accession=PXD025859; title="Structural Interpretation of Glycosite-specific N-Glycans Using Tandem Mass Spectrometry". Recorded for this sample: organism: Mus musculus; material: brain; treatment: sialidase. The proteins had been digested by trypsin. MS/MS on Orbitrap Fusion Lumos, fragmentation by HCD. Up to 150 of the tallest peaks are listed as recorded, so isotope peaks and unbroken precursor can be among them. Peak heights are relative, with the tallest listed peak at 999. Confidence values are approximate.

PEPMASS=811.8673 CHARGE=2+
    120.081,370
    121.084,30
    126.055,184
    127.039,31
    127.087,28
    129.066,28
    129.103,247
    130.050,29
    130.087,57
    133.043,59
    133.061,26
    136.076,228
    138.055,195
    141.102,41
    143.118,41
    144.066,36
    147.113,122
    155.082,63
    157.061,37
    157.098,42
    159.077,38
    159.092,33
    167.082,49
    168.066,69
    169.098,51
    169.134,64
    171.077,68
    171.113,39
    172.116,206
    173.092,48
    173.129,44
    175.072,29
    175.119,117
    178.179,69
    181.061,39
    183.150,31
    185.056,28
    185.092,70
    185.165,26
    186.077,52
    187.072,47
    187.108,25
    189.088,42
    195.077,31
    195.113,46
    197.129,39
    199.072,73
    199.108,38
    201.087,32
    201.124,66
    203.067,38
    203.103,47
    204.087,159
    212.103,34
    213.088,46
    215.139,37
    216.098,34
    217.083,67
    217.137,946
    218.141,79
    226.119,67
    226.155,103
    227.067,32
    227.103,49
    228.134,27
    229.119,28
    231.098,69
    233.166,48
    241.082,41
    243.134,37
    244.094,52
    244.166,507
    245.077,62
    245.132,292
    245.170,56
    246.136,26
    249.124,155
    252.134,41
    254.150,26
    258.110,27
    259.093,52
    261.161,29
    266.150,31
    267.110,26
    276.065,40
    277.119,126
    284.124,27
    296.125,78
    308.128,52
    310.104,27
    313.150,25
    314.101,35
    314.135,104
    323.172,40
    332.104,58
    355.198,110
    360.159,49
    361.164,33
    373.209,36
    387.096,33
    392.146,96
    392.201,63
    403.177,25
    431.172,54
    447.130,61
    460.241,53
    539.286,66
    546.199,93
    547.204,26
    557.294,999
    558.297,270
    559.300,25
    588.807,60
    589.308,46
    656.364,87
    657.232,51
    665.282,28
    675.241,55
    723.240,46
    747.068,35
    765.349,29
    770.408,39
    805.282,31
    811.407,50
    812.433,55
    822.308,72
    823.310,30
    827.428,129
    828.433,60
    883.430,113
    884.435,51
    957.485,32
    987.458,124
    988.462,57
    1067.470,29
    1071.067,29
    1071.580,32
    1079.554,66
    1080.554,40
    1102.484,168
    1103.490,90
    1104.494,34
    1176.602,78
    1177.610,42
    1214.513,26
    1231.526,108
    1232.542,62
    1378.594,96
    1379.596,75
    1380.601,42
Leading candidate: MIFEDC[Carbamidomethyl]GNVPSEPK (prob. 99%)
Mods: carbamidomethylation on C6 | Formula: C69H107N17O24S2 | Mass error: +5.2 ppm | Intensity explained: 60% | Bond coverage: 12 of 13 | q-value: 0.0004 | Protein match: Sodium/potassium-transporting ATPase subunit beta-1 (Atp1b1, P14094) | Protein positions: 121-134 | Organism: Mus musculus | Specificity: one end was not made by the enzyme | Residues whose order the peaks leave open: M1-I2
Ions assigned: 557.294 y5 | 217.137 a2 | 244.166 y2 | 120.081 immonium F | 245.132 b2 | 558.297 y5 iso1 | 129.103 y1-H2O | 1102.484 y10 | 249.124 internal-FE-CO | 827.428 y8 | 277.119 internal-FE | 987.458 y9 | 147.113 y1 | 355.198 y3-H2O | 1231.526 y11 | 314.135 internal-PSE | 226.155 y2-H2O | 392.146 internal-FED | 1378.594 y12 | 1103.490 y10 iso1 | 656.364 y6 | 218.141 a2 iso1 | 296.125 internal-PSE-H2O | 1379.596 y12 iso1 | 199.072 internal-SE-H2O | 185.092 internal-PS | 217.083 internal-SE | 539.286 y5-H2O | 169.134 internal-VP-CO | 392.201 b3 | 245.077 internal-ED | 447.130 internal-DC[Carbamidomethyl]GN | 828.433 y8 iso1 | 133.043 immonium C(cam) | 332.104 internal-C[Carbamidomethyl]GN | 988.462 y9 iso1 | 130.087 y1-NH3 | 245.170 y2 iso1 | 431.172 internal-C[Carbamidomethyl]GNV | 460.241 y4 | 227.103 internal-EP | 167.082 internal-PS-H2O | 233.166 internal-IF-CO | 189.088 internal-SE-CO | 157.098 internal-PS-CO | 1380.601 y12 iso2 | 276.065 internal-DC[Carbamidomethyl] | 770.408 y7 | 197.129 internal-VP | 199.108 internal-EP-CO | 373.209 y3 | 1104.494 y10 iso2 | 227.067 internal-ED-H2O | 121.084 immonium F iso1 | 261.161 internal-IF | 246.136 b2 iso1 | 1214.513 y11-NH3 | 559.300 y5 iso2